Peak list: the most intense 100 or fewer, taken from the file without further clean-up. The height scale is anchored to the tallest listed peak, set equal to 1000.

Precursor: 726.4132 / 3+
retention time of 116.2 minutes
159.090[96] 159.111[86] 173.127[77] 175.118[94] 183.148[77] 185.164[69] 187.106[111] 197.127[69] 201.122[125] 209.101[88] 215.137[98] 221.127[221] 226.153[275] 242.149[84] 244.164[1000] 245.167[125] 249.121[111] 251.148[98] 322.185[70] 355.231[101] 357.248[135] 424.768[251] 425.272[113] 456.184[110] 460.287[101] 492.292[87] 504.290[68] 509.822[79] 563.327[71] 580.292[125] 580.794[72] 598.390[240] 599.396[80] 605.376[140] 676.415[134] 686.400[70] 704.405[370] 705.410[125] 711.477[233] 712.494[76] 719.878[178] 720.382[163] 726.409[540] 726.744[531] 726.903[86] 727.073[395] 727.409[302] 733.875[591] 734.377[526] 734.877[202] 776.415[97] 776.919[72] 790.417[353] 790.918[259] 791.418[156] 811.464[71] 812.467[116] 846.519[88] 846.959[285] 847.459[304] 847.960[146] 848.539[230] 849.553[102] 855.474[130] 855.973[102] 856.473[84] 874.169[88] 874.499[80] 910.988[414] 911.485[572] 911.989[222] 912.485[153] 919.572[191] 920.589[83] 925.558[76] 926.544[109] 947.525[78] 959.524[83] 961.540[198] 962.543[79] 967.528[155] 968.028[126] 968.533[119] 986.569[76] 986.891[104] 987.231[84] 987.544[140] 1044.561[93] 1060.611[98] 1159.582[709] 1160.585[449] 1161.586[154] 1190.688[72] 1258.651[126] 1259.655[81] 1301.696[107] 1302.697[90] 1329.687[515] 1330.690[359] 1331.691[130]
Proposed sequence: TFVRLSPWGDVAHILQLPK, secure
Mods: none
Monoisotopic mass: 2176.2157 Da
Intensity explained: 81%
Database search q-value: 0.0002
Order not fixed by the main ion series: T1-F2, V3-R4, L5-S6, P7-W8, P18-K19
Fragment matches: y2 244.16, b10 1159.58, b13^2 733.88, b16^2 iso1 911.49, precursor^3 726.41, precursor^3 iso1 726.74, b13^2 iso1 734.38, b12 1329.69, b10 iso1 1160.59, b16^2 910.99, precursor^3 iso2 727.07, b6 704.41, b12 iso1 1330.69, b14^2 790.42, b15^2 iso1 847.46, precursor^3 iso3 727.41, b15^2 846.96, y2-18 226.15, b14^2 iso1 790.92, y7^2 424.77, y5 598.39, y6 711.48, y7 848.54, b16^2 iso2 911.99, a2 221.13, b13^2 iso2 734.88, y8 919.57, b14^2 iso2 791.42, b17^2 967.53, b10 iso2 1161.59, b16^2 iso3 912.49, b15^2 iso2 847.96, b8 987.54, y3 357.25, a6 676.42, b12 iso2 1331.69, b11 1258.65, b17^2 iso1 968.03, y2 iso1 245.17, b6 iso1 705.41, internal LS 201.12, b10^2 580.29, b17^2 iso2 968.53, y7^2 iso1 425.27, b2 249.12, internal PWGD 456.18, a12 1301.70, internal ILQ 355.23, y8^2 460.29, internal HI 251.15, Imm-W 159.09, b9 1044.56, a12 iso1 1302.70, internal AH 209.10, internal HILQ 492.29, internal LQ 242.15, b11 iso1 1259.66, y5 iso1 599.40, y9^2 509.82, internal LS-28 173.13, y11 1190.69, b10^2 iso1 580.79, internal AHI 322.19, b6-18 686.40, b4 504.29

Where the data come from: Sample details: organism: Homo sapiens; material: dental calculus (archaeological). Protease for the digest: trypsin. Setup: Q Exactive Plus, HCD.